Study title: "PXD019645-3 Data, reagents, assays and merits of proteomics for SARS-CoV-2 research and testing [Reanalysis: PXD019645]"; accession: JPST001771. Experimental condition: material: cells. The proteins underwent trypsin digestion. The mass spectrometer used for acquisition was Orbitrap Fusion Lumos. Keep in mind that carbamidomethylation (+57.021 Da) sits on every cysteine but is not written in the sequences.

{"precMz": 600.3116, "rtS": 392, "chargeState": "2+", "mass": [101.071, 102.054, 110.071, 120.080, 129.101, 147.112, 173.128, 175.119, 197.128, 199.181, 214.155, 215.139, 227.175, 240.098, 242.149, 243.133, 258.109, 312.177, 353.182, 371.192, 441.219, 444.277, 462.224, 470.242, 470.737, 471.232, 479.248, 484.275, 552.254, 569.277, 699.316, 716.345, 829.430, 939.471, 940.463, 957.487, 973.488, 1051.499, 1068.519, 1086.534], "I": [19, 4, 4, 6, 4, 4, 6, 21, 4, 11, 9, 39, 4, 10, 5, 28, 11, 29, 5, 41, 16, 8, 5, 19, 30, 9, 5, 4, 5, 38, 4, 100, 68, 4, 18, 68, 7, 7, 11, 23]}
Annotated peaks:
y(1)	175.12
y(2)	312.18
y(3)	441.22
y(4)	569.28
y(5)	716.35
y(6)	829.43
y(7)	957.49
y(7)^2	479.25
y(8)	1086.53
b(2)	243.13
b(3)	371.19
b(4)	484.28
y(4)-NH3	552.25
y(5)-NH3	699.32
y(7)-H2O	939.47
y(7)-NH3	940.46
y(7)-H2O^2	470.24
y(7)-NH3^2	470.74
y(8)-H2O	1068.52
b(3)-H2O	353.18
a(2)	215.14
int QL-CO	214.16
int EQ-H2O	240.10
int QL	242.15
int EQ	258.11
imm(Q)	101.07
imm(E)	102.05
imm(H)	110.07
imm(F)	120.08
Candidates: {"LEQLFQEHR": 0.99}
Mods: none
Molecular formula: C53H82N16O16
Error: -0.7 ppm
Share of listed intensity explained: 90%
Backbone bonds with an ion: 8 of 8
Residues the ladder does not order: none